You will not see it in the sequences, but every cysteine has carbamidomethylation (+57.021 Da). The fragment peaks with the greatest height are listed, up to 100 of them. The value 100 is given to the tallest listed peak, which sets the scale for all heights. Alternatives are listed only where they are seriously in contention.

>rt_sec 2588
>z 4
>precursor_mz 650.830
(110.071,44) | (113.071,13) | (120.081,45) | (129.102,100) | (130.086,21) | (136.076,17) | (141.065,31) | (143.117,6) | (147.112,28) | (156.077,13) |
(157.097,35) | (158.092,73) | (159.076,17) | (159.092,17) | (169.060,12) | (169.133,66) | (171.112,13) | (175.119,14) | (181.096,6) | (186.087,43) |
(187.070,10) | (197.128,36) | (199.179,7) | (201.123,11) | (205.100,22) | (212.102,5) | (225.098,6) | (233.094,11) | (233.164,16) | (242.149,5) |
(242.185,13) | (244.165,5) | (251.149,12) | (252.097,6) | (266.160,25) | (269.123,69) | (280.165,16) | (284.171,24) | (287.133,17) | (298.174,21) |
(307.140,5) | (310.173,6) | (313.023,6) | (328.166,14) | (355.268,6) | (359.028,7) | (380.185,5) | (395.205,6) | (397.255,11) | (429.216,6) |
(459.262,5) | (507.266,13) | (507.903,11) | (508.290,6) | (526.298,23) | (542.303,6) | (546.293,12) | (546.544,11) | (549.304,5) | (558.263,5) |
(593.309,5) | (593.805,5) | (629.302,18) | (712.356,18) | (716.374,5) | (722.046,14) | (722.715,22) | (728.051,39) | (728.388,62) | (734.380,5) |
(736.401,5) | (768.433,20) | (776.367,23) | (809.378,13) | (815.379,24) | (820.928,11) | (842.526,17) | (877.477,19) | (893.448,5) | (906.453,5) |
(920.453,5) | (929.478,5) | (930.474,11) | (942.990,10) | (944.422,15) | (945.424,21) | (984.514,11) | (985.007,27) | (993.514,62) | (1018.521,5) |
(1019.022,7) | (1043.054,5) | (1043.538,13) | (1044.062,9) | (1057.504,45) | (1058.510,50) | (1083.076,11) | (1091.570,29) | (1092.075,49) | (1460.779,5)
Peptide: NATMPVTMLIRVKTSEDADELHK as its M+1 isotope, good
PTMs: none
Chemical formula: C110H187N31O37S2
Source protein: Nuclear pore complex protein Nup50 (NUP50, Q9UKX7)
Position in protein: 438-460
Observed mass: 2599.291 Da (M+1 peak)
Assignments: imm(H) 110.07, y1-H2O 129.10, y1-NH3 130.09, y1 147.11, a2 158.09, b2-NH3 169.06, b2 186.09, y2-H2O 266.16, b3-H2O 269.12, internal-PVT-H2O 280.17, y2 284.17, b3 287.13, internal-PVT 298.17, internal-MPV 328.17, y3 397.26, internal-TMPV 429.22, internal-TMLI 459.26, y4-H2O 508.29, y4 526.30, y6 712.36, y19 3+ 728.05, y19 3+ M+1 728.39, y7-H2O 809.38, y14 2+ 820.93, y15 2+ 877.48, y16 2+ 942.99, y17-H2O 2+ 984.51, y17-NH3 2+ 985.01, y17 2+ 993.51, y18 2+ 1043.05, y19-NH3 2+ 1083.08, y19 2+ 1091.57, y19 2+ M+1 1092.08

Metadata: Sample from Homo sapiens. Cleavage enzyme: trypsin. The fragmentation method was HCD.